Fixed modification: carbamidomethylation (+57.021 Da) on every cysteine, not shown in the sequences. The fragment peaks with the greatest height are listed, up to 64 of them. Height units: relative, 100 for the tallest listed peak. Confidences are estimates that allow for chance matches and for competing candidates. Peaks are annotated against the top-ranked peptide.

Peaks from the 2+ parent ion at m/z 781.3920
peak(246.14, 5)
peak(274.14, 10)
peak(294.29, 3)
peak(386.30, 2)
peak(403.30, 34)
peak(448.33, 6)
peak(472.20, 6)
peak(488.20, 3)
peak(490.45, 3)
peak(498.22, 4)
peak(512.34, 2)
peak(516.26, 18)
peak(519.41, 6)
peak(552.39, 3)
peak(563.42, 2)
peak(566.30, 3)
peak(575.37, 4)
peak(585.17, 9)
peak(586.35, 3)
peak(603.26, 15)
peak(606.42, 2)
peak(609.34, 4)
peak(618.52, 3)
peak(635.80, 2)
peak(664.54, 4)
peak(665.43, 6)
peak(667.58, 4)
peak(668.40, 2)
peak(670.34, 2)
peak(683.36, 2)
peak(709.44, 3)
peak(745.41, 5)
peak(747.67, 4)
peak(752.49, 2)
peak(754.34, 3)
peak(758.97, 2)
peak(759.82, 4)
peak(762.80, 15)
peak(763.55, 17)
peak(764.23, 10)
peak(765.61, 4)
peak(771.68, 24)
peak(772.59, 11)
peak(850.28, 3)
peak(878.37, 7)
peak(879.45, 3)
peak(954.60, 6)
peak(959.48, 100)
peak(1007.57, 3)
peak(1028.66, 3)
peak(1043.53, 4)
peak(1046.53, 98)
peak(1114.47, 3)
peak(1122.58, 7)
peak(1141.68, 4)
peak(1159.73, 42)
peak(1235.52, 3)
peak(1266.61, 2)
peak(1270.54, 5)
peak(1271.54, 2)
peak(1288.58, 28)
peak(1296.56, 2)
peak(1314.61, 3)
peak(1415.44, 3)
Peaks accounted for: 448.33 [y4+], 519.41 [y5+], 618.52 [y6+], 959.48 [y9+], 1046.53 [y10+], 1159.73 [y11+], 1288.58 [y12+], 274.14 [b2+], 403.30 [b3+], 516.26 [b4+], 603.26 [b5+], 1043.53 [b9+], 1114.47 [b10+], 1314.61 [b12+], 1141.68 [y11-H2O+], 498.22 [b4-H2O+], 585.17 [b5-H2O+], 1296.56 [b12-H2O+], 246.14 [a2+], 488.20 [a4+], 575.37 [a5+], 586.35 [b5-H2O+ 13C]
Suggested sequence: CLELSPDEVASLTK (99%)
PTMs: only the fixed ones | Precursor error: -0.7 ppm | Explained intensity: 66% | Protein: Alpha-1,2-mannosyltransferase MNN2 (MNN2, P38069) | Protein positions: 136-149 | Taxon: Saccharomyces cerevisiae | Neutral mass: 1560.769 Da | Order taken from the database: C1-L2, P6-E8, S11-L12, T13-K14

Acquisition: Material from Saccharomyces cerevisiae was analysed. Sample conditions: material: mother cells; treatment: alpha-factor synchronization; time: one cell cycle after G1 release; fraction: fraction 2. The digestion used trypsin. What were the spectra measured on? LTQ Orbitrap. Fragments were measured at unit resolution, so match them within 0.5 m/z.